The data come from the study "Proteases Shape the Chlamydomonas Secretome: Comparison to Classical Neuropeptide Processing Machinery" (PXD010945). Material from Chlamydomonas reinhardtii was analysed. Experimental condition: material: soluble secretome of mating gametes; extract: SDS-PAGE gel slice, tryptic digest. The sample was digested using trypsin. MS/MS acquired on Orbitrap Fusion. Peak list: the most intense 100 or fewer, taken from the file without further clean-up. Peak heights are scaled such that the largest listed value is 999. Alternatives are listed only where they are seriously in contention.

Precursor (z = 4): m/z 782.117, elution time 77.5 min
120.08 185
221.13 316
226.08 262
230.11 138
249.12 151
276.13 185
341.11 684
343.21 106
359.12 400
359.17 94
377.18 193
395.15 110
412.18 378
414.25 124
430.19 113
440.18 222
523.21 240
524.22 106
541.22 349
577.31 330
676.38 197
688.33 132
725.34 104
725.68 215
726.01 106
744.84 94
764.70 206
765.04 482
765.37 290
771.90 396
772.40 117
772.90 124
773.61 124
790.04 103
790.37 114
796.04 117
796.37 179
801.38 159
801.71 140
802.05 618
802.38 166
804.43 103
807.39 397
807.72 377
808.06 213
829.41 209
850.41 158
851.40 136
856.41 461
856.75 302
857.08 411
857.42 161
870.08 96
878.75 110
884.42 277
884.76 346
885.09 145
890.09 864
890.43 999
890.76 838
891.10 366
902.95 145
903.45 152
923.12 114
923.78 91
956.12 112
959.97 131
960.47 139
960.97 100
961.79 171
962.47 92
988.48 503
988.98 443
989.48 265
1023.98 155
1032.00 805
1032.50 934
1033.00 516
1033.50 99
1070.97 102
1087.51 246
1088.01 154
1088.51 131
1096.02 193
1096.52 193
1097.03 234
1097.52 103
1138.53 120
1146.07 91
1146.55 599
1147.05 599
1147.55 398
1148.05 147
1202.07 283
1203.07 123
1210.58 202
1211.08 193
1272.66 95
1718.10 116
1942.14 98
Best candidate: ENDVTFQTQSGNFDNRPHSFQVYAPAR
Estimated probability: 99%
Mods: none; Calculated mass: 3124.4387 Da; Bond coverage: 18 of 26; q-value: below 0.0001; From protein: 1,4-alpha-glucan branching enzyme (CHLRE_10g444700v5, A0A2K3DAR1); Protein positions: 806-832; Taxon: Chlamydomonas reinhardtii; Neutral mass: 3124.439 Da
Explained peaks: 343.21 = y3; 414.25 = y4; 577.31 = y5; 676.38 = y6; 804.43 = y7; 1272.66 = y11; 771.90 = y13²⁺; 829.41 = y14²⁺; 902.95 = y15²⁺; 959.97 = y16²⁺; 988.48 = y17²⁺; 1032.00 = y18²⁺; 688.33 = y18³⁺; 1096.02 = y19²⁺; 1146.55 = y20²⁺; 764.70 = y20³⁺; 1210.58 = y21²⁺; 807.39 = y21³⁺; 856.41 = y22³⁺; 890.09 = y23³⁺; 923.12 = y24³⁺; 359.12 = b3; 1087.51 = y19-NH3²⁺; 1202.07 = y21-NH3²⁺; 226.08 = b2-H2O; 341.11 = b3-H2O; 440.18 = b4-H2O; 541.22 = b5-H2O; 221.13 = internal TF-CO; 230.11 = internal QT; 249.12 = internal TF; 276.13 = internal FQ; 359.17 = internal TFQ-H2O; 377.18 = internal TFQ; 430.19 = internal NDVT; 120.08 = imm. F; 765.04 = y20³⁺ iso1; 765.37 = y20³⁺ iso2; 772.40 = y13²⁺ iso1; 772.90 = y13²⁺ iso2; 807.72 = y21³⁺ iso1; 808.06 = y21³⁺ iso2; 856.75 = y22³⁺ iso1; 857.08 = y22³⁺ iso2; 857.42 = y22³⁺ iso3; 890.43 = y23³⁺ iso1; 890.76 = y23³⁺ iso2; 891.10 = y23³⁺ iso3; 903.45 = y15²⁺ iso1; 960.47 = y16²⁺ iso1; 960.97 = y16²⁺ iso2; 988.98 = y17²⁺ iso1; 989.48 = y17²⁺ iso2; 1032.50 = y18²⁺ iso1; 1033.00 = y18²⁺ iso2; 1033.50 = y18²⁺ iso3; 1088.01 = y19-NH3²⁺ iso1; 1088.51 = y19-NH3²⁺ iso2; 1096.52 = y19²⁺ iso1; 1097.03 = y19²⁺ iso2; 1097.52 = y19²⁺ iso3; 1147.05 = y20²⁺ iso1; 1147.55 = y20²⁺ iso2; 1148.05 = y20²⁺ iso3; 1211.08 = y21²⁺ iso1